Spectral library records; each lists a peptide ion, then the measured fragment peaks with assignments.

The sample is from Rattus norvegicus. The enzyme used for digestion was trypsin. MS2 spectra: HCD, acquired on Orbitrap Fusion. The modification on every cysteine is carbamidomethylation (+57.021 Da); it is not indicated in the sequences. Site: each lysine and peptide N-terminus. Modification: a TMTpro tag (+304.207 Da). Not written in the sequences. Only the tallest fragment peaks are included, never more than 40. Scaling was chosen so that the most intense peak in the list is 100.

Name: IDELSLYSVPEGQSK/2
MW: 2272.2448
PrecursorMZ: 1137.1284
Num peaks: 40
173.50 6
227.10 3 int PE
230.17 14
232.18 3
233.18 6
305.21 19 whole tag
388.29 6
390.30 12 a1
418.30 24 b1
451.32 20 y1
533.33 32 b2
538.35 24 y2
634.37 7 a3
645.32 4
662.37 31 b3
666.41 5 y3
720.36 3
723.43 21 y4
747.46 7 a4
775.45 26 b4
789.39 4
792.40 3
794.41 3
834.49 3 a5
844.47 12 b5-H2O
852.47 3 y5
862.48 31 b5
931.52 6 y6-H2O
932.51 4 y6-NH3
947.57 6 a6
949.53 100 y6
957.56 15 b6-H2O
975.57 20 b6
1048.60 8 y7
1110.63 4
1207.65 18 b8-H2O
1225.66 12 b8
1298.69 8 y9
1306.72 11 b9-H2O
1324.73 3 b9
Confidence: 0.99